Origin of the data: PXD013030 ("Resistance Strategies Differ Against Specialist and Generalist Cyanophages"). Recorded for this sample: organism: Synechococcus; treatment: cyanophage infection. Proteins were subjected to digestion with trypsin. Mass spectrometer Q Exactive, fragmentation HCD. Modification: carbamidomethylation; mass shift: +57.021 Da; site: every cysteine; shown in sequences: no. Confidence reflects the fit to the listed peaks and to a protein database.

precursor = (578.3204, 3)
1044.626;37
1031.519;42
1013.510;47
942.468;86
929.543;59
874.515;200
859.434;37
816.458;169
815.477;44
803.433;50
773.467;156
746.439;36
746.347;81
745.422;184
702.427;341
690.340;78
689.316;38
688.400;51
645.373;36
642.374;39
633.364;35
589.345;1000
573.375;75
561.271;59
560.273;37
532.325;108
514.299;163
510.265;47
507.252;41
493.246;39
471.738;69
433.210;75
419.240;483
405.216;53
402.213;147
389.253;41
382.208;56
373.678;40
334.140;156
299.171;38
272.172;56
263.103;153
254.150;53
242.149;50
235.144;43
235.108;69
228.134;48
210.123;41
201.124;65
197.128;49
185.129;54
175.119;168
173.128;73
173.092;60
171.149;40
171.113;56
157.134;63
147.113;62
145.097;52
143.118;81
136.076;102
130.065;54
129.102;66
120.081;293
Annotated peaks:
175.119,y1
419.240,y3
210.123,y3++
532.325,y4
589.345,y5
702.427,y6
773.467,y7
874.515,y8
1044.626,y10
263.103,b2
334.140,b3
433.210,b4
561.271,b5
746.347,b7
859.434,b8
1031.519,b10
402.213,y3-NH3
514.299,y10-NH3++
942.468,b9-H2O
1013.510,b10-H2O
235.108,a2
405.216,a4
143.118,int. AV-CO
145.097,int. TA-CO
157.134,int. AL-CO
171.113,int. AV
173.092,int. TA
185.129,int. AL
228.134,int. VQ
242.149,int. ALG
299.171,int. AVQ
120.081,Imm-F
Assignment: FDAVQQGLTALGIPFR (prob. 99%)
Intensity explained: 70%
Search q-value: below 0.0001